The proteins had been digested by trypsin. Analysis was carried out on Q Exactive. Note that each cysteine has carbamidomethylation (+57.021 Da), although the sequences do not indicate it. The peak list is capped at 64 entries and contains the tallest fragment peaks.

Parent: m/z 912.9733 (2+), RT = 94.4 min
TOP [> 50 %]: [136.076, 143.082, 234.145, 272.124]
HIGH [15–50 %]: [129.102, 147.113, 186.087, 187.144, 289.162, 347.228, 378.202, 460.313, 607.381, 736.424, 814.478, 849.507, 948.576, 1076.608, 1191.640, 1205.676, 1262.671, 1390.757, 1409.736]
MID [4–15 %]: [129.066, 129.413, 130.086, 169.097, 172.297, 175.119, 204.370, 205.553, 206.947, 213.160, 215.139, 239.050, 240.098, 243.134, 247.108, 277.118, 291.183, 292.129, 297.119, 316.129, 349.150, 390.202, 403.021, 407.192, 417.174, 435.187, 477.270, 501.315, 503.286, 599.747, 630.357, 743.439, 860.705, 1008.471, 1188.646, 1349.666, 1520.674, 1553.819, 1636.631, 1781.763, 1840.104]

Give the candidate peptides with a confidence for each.
AAEYGQQEVIEFLISK (almost certain)

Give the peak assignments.
129.102  y(1)-18
130.086  y(1)-17
136.076  imm. Y
143.082  b(2)
147.113  y(1)
186.087  GQ internal
213.160  VI internal
215.139  IE-28 internal
234.145  y(2)
243.134  IE internal
272.124  b(3)
277.118  EF internal
347.228  y(3)
349.150  YGQ internal
390.202  IEF internal
407.192  a(4)
417.174  b(4)-18
435.187  b(4)
460.313  y(4)
503.286  IEFL internal
607.381  y(5)
736.424  y(6)
849.507  y(7)
948.576  y(8)
1188.646  y(10)-17
1205.676  y(10)
1390.757  y(12)
1553.819  y(13)

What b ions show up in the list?
b2, b3 and b4.

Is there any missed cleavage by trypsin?
Missed cleavages: none.